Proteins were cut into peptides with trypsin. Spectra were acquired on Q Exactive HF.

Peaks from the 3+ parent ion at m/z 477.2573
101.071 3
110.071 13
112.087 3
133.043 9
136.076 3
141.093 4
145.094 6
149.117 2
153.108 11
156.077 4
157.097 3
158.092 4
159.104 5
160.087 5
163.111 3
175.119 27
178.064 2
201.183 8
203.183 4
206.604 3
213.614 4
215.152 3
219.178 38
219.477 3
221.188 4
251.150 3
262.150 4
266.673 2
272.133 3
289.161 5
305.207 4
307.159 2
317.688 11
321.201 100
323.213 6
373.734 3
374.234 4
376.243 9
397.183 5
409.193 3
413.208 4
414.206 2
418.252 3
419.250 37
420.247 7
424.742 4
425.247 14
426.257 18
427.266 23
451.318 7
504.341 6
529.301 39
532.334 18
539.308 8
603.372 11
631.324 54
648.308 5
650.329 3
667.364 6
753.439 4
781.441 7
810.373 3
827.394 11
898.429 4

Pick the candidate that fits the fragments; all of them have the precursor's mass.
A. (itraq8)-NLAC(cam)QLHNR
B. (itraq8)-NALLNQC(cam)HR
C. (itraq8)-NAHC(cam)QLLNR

A.

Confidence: 99%
Marked peaks:
419.250: b1
175.119: y1
532.334: b2
110.071: Imm-H
603.372: b3
827.394: y6
133.043: Imm-C(cam)
539.308: y4
667.364: y5
504.341: a2
289.161: y2
898.429: y7
158.092: y1-NH3
213.614: y3^2
272.133: y2-NH3
810.373: y6-NH3
101.071: Imm-Q
112.087: Imm-R-NH3
650.329: y5-NH3
409.193: y3-NH3
414.206: y6^2